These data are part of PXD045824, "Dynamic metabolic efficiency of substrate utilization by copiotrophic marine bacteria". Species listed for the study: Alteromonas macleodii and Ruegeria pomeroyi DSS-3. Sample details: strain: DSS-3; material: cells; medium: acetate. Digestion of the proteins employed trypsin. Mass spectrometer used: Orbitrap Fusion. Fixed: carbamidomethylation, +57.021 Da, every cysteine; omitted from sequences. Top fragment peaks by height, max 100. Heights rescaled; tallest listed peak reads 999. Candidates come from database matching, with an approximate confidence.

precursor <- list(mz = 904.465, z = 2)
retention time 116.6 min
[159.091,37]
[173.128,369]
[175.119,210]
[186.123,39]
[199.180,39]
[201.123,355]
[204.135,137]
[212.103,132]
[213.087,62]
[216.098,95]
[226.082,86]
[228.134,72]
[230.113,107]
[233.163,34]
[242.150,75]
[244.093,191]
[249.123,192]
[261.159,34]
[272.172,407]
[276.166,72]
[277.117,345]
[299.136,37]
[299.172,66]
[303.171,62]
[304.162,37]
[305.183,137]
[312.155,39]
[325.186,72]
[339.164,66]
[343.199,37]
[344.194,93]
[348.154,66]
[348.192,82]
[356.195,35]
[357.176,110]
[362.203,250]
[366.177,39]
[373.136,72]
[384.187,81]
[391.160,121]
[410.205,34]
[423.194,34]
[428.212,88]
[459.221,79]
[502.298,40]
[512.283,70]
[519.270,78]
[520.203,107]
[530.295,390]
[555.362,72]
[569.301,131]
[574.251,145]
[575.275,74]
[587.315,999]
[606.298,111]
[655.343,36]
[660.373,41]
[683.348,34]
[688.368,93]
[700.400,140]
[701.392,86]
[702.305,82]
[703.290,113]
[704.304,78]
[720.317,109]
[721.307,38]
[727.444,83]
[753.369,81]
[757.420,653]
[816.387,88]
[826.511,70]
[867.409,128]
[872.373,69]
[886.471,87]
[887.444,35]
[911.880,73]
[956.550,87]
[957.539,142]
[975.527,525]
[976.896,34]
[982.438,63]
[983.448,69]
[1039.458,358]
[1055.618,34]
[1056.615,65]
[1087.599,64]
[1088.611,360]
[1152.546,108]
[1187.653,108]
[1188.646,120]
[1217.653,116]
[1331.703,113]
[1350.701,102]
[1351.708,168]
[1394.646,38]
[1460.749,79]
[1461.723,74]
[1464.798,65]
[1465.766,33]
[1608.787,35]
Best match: SLFENELAFGIGPAGTGK
Estimated confidence: almost certain, 99%
Alternatives: none in contention
Formula: C82H126N20O26
Monoisotopic mass: 1806.9152 Da
Cleavages seen: 13 of 17
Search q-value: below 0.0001
Protein: PhoH-like protein (SPOA0006, Q5LLK3)
Residues: 142-159
Organism: Ruegeria pomeroyi
Measured neutral mass: 1806.915 Da
Order not fixed by the main ion series: S1-L2, A8-F9, P13-A14, G17-K18
Matched peaks: a2 (173.13) | y2-H2O (186.12) | b2 (201.12) | y2 (204.14) | AGT-H2O internal (212.10) | GTG internal (216.10) | EN-H2O internal (226.08) | GIG internal (228.13) | AGT internal (230.11) | LF-CO internal (233.16) | EN internal (244.09) | LF internal (261.16) | y3 (305.18) | GIGP internal (325.19) | NEL-H2O internal (339.16) | y4-H2O (344.19) | b3 (348.19) | NEL internal (357.18) | y4 (362.20) | ENE internal (373.14) | PAGTG internal (384.19) | FEN internal (391.16) | NELA internal (428.21) | b4-H2O (459.22) | y6-H2O (512.28) | FENE internal (520.20) | y6 (530.30) | y7-H2O (569.30) | b5-NH3 (574.25) | y7 (587.32) | y8 (700.40) | b6-H2O (702.31) | b6-NH3 (703.29) | b6 (720.32) | y9 (757.42) | y10-H2O (886.47) | y11 (975.53) | y12 (1088.61) | y13 (1217.65) | y14 (1331.70) | y15 (1460.75)
Further peaks fit a co-eluting peptide: FEAGLGLPNSTETNQLGDNFSGWTR (3+, m/z 904.43): y1 (175.12) | y2 (276.17) | b2 (277.12) | b3 (348.15) | y4 (519.27) | y5 (606.30) | b7 (688.37) | y6 (753.37) | y7 (867.41) | y8 (982.44) | y9 (1039.46) | y10 (1152.55) | y12 (1394.65)